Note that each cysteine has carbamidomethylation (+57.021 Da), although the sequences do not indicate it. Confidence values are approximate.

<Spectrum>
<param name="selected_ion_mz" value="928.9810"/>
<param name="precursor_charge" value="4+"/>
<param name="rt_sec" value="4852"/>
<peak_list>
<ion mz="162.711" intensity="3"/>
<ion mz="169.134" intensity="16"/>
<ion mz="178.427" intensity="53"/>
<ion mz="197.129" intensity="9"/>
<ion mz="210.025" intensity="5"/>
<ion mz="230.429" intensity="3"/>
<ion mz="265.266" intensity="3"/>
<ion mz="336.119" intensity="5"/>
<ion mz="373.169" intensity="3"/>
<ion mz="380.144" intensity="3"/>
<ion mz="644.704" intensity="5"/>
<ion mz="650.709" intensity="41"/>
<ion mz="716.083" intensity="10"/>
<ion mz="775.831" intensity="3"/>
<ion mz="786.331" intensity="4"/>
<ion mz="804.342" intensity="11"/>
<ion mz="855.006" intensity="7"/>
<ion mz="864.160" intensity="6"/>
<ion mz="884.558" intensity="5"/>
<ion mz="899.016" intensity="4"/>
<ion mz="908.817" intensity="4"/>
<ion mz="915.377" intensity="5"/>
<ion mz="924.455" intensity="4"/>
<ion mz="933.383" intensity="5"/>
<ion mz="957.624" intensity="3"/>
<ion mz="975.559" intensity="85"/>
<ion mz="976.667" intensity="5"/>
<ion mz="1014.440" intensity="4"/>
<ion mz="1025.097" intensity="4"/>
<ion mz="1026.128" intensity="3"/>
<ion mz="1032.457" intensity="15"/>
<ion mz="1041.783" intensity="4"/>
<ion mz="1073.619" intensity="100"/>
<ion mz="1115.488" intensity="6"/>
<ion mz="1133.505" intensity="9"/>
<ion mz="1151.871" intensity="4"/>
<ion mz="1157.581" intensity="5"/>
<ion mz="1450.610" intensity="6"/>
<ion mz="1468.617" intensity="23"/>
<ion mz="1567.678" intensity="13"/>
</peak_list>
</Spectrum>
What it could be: {"EEGPYEVEVTYDGVPVPGSPFPLEAVAPTKPSKVK": 0.90}
Modifications: none | Chemical formula: C171H262N38O54 | Matched intensity: 76% | Cleavages seen: 10 of 34 | Protein match: Filamin-A (FLNA, P21333) | Residues: 1037-1071 | Species: Homo sapiens | Measured neutral mass: 3711.895 Da
Matched peaks: internal VP-CO = 169.134; internal VP = 197.129; internal YDG = 336.119; internal TYD = 380.144; y(19)+++ = 650.709; y(21)+++ = 716.083; b(7)-H2O = 786.331; b(7) = 804.342; y(16)++ = 855.006; y(8) = 884.558; b(8)-H2O = 915.377; b(8) = 933.383; y(19)++ = 975.559; b(9)-H2O = 1014.440; y(20)++ = 1025.097; b(9) = 1032.457; y(21)++ = 1073.619; b(10)-H2O = 1115.488; b(10) = 1133.505; b(13)-H2O = 1450.610; b(13) = 1468.617; b(14) = 1567.678

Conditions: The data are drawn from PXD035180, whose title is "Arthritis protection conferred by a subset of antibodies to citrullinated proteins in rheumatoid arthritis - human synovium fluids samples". The sample was taken from Homo sapiens. Conditions of this sample: material: synovial fluid, immunoprecipitated; clinical group: rheumatoid arthritis. Peptides were generated by digestion with trypsin. Which instrument and fragmentation? Orbitrap Fusion Lumos and HCD.